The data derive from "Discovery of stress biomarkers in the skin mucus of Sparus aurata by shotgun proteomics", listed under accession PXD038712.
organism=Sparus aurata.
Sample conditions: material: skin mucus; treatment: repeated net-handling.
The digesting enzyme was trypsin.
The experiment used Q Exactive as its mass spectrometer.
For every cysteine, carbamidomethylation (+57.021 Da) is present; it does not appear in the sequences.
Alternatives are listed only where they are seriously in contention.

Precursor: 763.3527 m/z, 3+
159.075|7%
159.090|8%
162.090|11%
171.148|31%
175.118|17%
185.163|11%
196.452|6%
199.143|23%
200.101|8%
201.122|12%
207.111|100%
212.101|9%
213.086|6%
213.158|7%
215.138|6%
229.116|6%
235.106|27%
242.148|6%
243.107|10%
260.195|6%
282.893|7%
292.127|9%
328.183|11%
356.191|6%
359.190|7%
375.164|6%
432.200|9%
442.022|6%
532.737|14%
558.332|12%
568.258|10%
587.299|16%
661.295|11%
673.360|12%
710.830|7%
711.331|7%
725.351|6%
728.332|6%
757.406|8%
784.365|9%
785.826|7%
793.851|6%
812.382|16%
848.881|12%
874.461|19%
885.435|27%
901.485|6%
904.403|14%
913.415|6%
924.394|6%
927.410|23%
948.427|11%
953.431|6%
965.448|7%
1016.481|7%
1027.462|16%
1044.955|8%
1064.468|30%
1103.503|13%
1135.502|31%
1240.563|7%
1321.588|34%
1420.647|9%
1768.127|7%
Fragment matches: {"GT internal": 159.075, "Imm-W": 159.090, "y1": 175.118, "AQ internal": 200.101, "a2": 207.111, "b2": 235.106, "b3": 292.127, "b4-18": 375.164, "y9^2": 532.737, "y10^2": 568.258, "y11^2": 661.295, "y12^2": 710.830, "y12^2 13C": 711.331, "y6": 725.351, "y13^2": 784.365, "y7": 812.382, "y14^2": 848.881, "y15-17^2": 904.403, "y8": 927.410, "y16^2": 948.427, "y18^2": 1027.462, "y9": 1064.468, "y10": 1135.502, "y11": 1321.588, "y12": 1420.647}
Top candidate: SFGTAQEFVWAHDSSQYATR (very strong)
PTMs: none
Molecular formula: C102H142N28O33
Calculated mass: 2287.0294 Da
Share of listed intensity explained: 54%
Cleavages seen: 13 of 19
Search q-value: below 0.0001
Taxon: Sparus aurata
Order not shown by the fragments: S1-F2, A5-Q6, S15-T19